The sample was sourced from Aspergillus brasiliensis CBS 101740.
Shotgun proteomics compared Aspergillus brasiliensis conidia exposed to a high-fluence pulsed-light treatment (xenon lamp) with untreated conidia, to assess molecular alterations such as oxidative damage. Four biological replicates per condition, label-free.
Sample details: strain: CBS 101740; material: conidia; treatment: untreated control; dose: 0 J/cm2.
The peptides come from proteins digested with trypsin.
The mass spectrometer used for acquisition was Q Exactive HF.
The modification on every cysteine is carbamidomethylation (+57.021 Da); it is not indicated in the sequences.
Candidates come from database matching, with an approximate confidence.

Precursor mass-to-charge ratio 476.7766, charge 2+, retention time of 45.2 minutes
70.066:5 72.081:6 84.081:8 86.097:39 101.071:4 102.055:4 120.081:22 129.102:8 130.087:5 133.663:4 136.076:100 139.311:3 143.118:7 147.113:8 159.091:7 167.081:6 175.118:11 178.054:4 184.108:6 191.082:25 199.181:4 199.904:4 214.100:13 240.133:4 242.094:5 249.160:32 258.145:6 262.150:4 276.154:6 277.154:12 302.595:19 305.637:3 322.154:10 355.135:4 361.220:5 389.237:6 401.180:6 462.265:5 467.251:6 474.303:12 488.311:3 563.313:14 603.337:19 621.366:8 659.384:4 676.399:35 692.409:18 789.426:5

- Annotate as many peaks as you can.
  m/z 175.118: y1 +R
m/z 262.150: y2 +S
m/z 462.265: y4 +SL
m/z 563.313: y5 +T
m/z 676.399: y6 +L
m/z 277.154: b2 +YL
m/z 249.160: a2
m/z 86.097: immonium L/I
m/z 136.076: immonium Y

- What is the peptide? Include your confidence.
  {"YLLTSLSR": "secure"}

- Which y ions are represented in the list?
  y1, y2, y4, y5 and y6.

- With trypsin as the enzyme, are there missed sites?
  The peptide contains none.

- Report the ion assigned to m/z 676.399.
  The peak at m/z 676.399 is y6: the last 6 residues (LTSLSR), charge 1+.